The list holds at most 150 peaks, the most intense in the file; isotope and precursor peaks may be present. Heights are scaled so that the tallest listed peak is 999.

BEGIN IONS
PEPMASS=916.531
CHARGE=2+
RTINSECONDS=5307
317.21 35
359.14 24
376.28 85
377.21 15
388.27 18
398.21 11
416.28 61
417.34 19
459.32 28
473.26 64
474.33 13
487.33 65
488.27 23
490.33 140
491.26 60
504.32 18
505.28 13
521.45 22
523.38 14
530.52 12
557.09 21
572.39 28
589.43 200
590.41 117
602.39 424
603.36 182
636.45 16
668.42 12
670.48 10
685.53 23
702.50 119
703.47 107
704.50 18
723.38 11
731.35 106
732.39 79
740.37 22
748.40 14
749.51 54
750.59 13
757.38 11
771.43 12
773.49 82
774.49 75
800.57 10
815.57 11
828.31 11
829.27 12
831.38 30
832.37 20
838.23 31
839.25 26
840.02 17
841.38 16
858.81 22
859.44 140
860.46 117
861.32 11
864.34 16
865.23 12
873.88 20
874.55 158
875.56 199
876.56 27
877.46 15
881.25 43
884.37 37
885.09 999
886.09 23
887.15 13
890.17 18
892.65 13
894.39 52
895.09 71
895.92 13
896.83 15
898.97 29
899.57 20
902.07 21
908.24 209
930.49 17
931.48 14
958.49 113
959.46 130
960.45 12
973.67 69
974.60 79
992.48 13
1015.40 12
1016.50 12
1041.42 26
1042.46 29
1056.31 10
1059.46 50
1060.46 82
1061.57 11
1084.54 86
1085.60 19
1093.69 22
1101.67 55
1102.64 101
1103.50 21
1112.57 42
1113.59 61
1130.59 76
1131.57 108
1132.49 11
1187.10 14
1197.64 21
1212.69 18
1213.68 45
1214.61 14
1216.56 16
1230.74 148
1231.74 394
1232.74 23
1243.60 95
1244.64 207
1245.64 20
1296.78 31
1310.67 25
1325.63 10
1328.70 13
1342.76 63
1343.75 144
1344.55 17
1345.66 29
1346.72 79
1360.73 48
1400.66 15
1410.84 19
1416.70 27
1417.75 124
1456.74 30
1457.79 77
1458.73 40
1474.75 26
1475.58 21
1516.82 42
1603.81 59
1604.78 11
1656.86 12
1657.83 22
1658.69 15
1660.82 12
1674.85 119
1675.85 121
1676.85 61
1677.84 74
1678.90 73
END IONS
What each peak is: y1 = 376.28; y2 = 490.33; y3 = 589.43; y4 = 702.50; y5 = 773.49; y6 = 874.55; y7 = 973.67; y8 = 1101.67; y9 = 1230.74; y11 = 1416.70; b1 = 317.21; b2 = 416.28; b3 = 487.33; b4 = 602.39; b5 = 731.35; b6 = 859.44; b7 = 958.49; b8 = 1059.46; b9 = 1130.59; b10 = 1243.60; b11 = 1342.76; b12 = 1456.74; y2-NH3 = 473.26; y3-NH3 = 572.39; y4-NH3 = 685.53; y9-NH3 = 1213.68; b8-NH3 = 1042.46; b9-H2O = 1112.57; b9-NH3 = 1113.59; a3 = 459.32; a9 = 1102.64; y1 isotope = 377.21; b2 isotope = 417.34; y2-NH3 isotope = 474.33; b3 isotope = 488.27; y2 isotope = 491.26; b4 isotope = 603.36; y9-NH3 isotope = 1214.61
First choice: (+229.16)-SVADEQVTAIVNK(+229.16), 0.99
Modifications: a TMT 6/10/11-plex tag on the N-terminus and a TMT 6/10/11-plex tag on K13
Molecular formula: C74[13C]8H140N18[15N]2O26
Theoretical neutral mass: 1831.0457 Da
Intensity explained: 35%
Backbone bonds with an ion: 12 of 12
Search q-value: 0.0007
Measured neutral mass: 1831.047 Da

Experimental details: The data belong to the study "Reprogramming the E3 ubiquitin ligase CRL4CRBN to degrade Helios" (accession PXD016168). Taxonomy: Homo sapiens. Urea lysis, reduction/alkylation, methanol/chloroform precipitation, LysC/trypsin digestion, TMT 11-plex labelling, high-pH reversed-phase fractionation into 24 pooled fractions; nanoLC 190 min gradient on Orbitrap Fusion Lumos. Conditions of this sample: run type: fraction series; strain: Jurkat; material: cells; health: T-cell acute lymphoblastic leukemia cell line; time: 4 hours; tmt channels: vehicle (DMSO) x3, ALV1 1 µM, ALV2 1 µM; fraction: 6. The proteins were cleaved with trypsin. For these measurements the instrument was Orbitrap Fusion Lumos and fragmentation was done by CID. Low-resolution MS/MS; allow 0.5 m/z on fragment masses.